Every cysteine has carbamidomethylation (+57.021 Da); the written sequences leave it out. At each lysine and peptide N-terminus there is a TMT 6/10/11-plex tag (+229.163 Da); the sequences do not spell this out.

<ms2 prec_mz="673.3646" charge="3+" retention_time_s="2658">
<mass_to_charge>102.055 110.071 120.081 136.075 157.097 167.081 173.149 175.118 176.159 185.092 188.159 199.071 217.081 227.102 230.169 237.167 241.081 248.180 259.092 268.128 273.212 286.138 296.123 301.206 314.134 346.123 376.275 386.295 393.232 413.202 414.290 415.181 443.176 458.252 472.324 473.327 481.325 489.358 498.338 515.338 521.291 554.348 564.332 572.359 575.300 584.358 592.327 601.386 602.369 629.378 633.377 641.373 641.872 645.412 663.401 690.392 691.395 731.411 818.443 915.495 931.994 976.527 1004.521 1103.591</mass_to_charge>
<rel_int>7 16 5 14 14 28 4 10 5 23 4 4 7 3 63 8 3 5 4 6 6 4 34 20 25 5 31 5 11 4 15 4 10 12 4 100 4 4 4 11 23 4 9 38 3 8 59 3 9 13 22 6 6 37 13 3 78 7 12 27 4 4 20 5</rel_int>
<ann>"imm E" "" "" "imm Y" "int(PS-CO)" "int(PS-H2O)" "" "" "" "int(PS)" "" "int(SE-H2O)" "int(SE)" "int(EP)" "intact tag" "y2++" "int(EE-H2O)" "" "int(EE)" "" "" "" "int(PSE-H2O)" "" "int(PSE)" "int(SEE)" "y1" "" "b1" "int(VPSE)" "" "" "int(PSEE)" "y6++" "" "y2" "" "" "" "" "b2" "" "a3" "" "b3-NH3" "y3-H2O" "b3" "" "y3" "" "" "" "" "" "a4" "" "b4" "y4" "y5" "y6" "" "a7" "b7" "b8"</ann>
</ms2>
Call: YQAVPSEVPSEEPK (prob. 99%)
Modifications: only the fixed ones; Molecular formula: C85[13C]8H146N18[15N]2O29; Precursor mass error: -2.7 ppm; Bond coverage: 11 of 13; Source protein: Eukaryotic translation initiation factor 2A (Eif2a, Q8BJW6); Taxon: Mus musculus; Observed mass: 2017.072 Da

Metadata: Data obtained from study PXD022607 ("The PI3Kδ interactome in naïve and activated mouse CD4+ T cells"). The sample was prepared from Mus musculus. Sample conditions: material: CD4+ T cell blasts; extract: streptavidin affinity purification; mixed: p110δ-AviTag vs control pull-down, unstimulated vs TCR-stimulated. Cleaved with trypsin. Precursors were fragmented using HCD; instrument: Q Exactive Plus.